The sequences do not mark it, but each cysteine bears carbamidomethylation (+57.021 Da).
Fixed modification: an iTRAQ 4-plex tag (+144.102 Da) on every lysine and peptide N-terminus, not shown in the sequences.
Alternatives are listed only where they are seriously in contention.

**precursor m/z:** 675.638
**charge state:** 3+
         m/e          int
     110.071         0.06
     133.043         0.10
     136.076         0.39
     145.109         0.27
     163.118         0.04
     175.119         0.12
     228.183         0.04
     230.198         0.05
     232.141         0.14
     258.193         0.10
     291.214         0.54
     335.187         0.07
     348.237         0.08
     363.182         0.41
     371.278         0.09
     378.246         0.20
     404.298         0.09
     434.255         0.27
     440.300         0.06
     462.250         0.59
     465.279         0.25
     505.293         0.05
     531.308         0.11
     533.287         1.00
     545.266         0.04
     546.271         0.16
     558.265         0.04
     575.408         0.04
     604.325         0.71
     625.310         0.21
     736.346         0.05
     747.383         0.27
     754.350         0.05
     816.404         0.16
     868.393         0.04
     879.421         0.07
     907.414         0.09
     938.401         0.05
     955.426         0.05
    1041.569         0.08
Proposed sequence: LLCTDCYSNECSSK
Estimated confidence: 0.99
Mods: only the fixed ones | Chemical formula: C76[13C]6H133N21[15N]2O30S3 | Share of listed intensity explained: 41% | Bonds covered: 12 of 13 | Source protein: Four and a half LIM domains protein 5 (Fhl5, Q9WTX7) | Protein positions: 88-101 | Observed mass: 2023.892 Da | Stretches of unproven order: T4-D5
What each peak is:
291.214 → y1
378.246 → y2
465.279 → y3
625.310 → y4
754.350 → y5
868.393 → y6
955.426 → y7
258.193 → b1
371.278 → b2
531.308 → b3
747.383 → b5
907.414 → b6
736.346 → y5-H2O
938.401 → y7-NH3
230.198 → a1
879.421 → a6
133.043 → Imm-C(cam)
136.076 → Imm-Y
145.109 → whole tag

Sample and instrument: The biological source of the sample is Mus musculus. Sample conditions: material: sperm; itraq mix: Cmtm4 knockout and wild type. The digesting enzyme was trypsin. Note that the instrument was Q Exactive.